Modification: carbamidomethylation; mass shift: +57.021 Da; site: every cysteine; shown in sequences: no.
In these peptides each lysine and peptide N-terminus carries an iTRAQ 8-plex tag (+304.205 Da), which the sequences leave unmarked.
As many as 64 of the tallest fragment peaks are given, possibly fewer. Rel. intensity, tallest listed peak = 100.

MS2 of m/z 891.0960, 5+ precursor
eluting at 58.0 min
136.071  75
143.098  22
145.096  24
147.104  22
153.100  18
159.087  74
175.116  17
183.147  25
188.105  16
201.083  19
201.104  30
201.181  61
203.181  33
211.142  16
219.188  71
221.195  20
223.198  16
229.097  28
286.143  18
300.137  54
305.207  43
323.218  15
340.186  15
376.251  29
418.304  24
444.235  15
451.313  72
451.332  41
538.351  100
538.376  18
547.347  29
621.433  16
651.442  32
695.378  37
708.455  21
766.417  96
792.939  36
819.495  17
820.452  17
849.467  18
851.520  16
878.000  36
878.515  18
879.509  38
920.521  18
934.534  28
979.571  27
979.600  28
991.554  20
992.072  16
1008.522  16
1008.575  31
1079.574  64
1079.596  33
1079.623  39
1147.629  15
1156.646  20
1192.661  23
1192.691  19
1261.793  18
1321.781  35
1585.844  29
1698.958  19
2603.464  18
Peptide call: LENKNDFDLGLNTLDYEVWLGDVSIGAAELSK
How sure: highly likely, 90%
Mods: only the fixed ones
Monoisotopic mass: 4450.3676 Da
Mass error: +17.1 ppm
Share of listed intensity explained: 24%
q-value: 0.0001
Protein: Water stress and hypersensitive response domain-containing protein (Ahy_B03g068344, A0A445A9D6)
Species: Arachis hypogaea
Observed mass: 4450.444 Da
Peak labels:
286.14,int DLG
418.30,b1
451.31,y1
538.35,y2
547.35,b2
651.44,y3
792.94,b8^2+
849.47,b9^2+
851.52,y5
878.00,b10^2+
934.53,b11^2+
979.57,y7
991.55,b12^2+
1147.63,b15-NH3^2+
Looks chimeric with: AFGDALEAIPMALAENSGLQPIETLSAVK (4+), giving y3 621.43, b4 695.38, b5 766.42, b8 1079.57, b9 1192.66

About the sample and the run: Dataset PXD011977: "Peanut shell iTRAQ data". The sample was prepared from Arachis hypogaea. Experimental condition: run type: fraction series; material: shell; extract: high-pH reversed-phase peptide fraction; itraq channels: mixed treatment conditions. The digestion used trypsin. The measurements were made on TripleTOF 5600.